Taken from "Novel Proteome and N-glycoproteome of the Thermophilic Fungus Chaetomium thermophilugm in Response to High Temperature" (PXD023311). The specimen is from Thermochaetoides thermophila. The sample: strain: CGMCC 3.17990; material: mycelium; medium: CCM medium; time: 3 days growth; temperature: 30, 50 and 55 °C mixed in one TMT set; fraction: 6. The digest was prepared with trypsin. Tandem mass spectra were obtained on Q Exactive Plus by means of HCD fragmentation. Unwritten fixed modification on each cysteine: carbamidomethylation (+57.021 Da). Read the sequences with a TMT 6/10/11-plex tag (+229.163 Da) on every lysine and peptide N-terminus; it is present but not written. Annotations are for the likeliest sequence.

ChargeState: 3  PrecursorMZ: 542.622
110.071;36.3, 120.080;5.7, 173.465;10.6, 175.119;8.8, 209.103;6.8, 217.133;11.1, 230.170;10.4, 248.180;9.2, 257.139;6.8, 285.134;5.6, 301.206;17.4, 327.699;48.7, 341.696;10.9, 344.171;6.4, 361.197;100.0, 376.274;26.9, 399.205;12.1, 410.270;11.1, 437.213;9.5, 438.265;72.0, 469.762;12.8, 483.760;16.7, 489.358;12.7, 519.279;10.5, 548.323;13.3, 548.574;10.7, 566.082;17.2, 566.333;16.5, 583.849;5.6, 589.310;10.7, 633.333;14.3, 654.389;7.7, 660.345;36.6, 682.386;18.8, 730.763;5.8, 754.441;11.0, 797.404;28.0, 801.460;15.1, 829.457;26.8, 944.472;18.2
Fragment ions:
- 110.07: H immonium
- 120.08: F immonium
- 175.12: y1
- 209.10: internal HA
- 230.17: intact tag
- 257.14: internal FH-CO
- 285.13: internal FH
- 301.21: b1
- 341.70: b4++
- 344.17: y2-NH3
- 361.20: y2
- 399.21: y6++
- 410.27: a2
- 437.21: internal HAID
- 438.27: b2
- 483.76: b6++
- 519.28: b7++
- 589.31: y4
- 633.33: b9++
- 654.39: a4
- 660.35: y5
- 682.39: b4
- 797.40: y6
- 801.46: a5
- 829.46: b5
- 944.47: y7
Match: AHPFFHAIDWR
Match confidence: 0.99
Not ruled out: n/a
PTMs: only the fixed ones; Chemical formula: C76[13C]4H109N20[15N]O16; Calculated mass: 1624.8466 Da; Intensity explained: 71%; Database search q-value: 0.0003; Source protein: non-specific serine/threonine protein kinase (CTHT_0035130, G0S6P6); Position in protein: 545-555; Species: Chaetomium thermophilum; Neutral mass: 1624.844 Da; Residues the ladder does not order: P3-F4, I8-D9